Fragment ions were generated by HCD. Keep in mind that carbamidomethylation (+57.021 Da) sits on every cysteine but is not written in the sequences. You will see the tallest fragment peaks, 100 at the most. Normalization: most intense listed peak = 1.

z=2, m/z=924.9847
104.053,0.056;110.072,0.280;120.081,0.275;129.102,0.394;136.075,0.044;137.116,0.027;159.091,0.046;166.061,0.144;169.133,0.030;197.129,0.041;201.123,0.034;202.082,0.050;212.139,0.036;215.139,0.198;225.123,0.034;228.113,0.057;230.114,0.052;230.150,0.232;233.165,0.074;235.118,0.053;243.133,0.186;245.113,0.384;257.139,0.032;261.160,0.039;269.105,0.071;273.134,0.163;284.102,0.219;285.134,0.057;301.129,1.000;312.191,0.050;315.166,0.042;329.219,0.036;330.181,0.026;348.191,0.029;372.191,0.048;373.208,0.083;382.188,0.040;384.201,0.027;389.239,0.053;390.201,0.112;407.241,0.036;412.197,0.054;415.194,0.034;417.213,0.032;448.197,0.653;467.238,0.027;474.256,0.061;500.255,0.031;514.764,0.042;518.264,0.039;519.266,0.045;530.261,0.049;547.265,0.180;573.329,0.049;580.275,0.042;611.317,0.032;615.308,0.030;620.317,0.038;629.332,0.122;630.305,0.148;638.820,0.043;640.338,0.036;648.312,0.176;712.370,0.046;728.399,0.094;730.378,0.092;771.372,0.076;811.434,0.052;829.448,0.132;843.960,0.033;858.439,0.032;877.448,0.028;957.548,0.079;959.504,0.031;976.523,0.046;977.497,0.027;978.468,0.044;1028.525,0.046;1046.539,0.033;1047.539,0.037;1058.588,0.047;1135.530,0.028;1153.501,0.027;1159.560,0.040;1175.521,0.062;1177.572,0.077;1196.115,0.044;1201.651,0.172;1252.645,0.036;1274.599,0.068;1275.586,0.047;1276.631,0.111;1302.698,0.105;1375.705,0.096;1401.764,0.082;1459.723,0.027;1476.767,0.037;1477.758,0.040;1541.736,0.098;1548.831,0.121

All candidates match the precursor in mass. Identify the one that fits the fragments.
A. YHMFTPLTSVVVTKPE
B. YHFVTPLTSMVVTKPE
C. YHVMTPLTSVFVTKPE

Final answer: B, YHFVTPLTSMVVTKPE. Matched b and y ions stand at 11 for A, 20 for B and 10 for C.

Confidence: very high, 99%
What each peak is:
b2	301.129
b3	448.197
y2	245.113
H immonium	110.072
F immonium	120.081
int TK	230.150
int LT	215.139
b4	547.265
b5	648.312
y11	1201.651
a2	273.134
b5-H2O	630.305
int PLTSMV	629.332
y14	1548.831
b11	1276.631
y12	1302.698
b12	1375.705
y3	373.208
y13	1401.764
b10	1177.572
y4	474.256
int HF	285.134
M immonium	104.053
int TPL	312.191
int PLTSM	530.261
y5	573.329
b9-H2O	1028.525
Y immonium	136.075
b11 2+	638.820
b9-H2O 2+	514.764
int LT-H2O	197.129
b10-H2O	1159.560
a5	620.317
b13	1476.767
b9 M+1	1047.539
int TK-H2O	212.139
int VTK	329.219
int VT	201.123
b9	1046.539
int HF-CO	257.139
b7	858.439
int SMVV	417.213
b8	959.504
int FVT	348.191
int HFV	384.201
int FVT-H2O	330.181